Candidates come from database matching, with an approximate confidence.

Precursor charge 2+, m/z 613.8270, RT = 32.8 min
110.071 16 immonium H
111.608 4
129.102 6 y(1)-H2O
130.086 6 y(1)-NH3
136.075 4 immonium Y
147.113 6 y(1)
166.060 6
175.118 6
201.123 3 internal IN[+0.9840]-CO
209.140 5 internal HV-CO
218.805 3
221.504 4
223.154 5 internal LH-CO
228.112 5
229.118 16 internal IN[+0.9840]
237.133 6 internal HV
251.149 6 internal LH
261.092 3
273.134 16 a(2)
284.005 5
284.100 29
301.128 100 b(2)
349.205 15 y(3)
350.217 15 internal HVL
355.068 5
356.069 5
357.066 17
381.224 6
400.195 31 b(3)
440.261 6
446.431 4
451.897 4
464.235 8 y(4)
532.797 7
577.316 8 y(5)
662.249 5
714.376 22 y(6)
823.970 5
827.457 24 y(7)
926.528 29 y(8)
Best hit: YHVLHIN[+0.9840]TTK
Confidence: very strong
Modifications: deamidation on N7
Molecular formula: C56H87N15O16
Monoisotopic mass: 1225.6455 Da
Share of listed intensity explained: 73%
Protein: Heparan sulfate 2-O-sulfotransferase 1 (HS2ST1, Q7LGA3)
Residues: 102-111
Taxon: Homo sapiens
Precursor neutral mass: 1225.639 Da

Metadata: In terms of species, the sample is from Homo sapiens. The digestion used trypsin. Precursor fragmentation: HCD.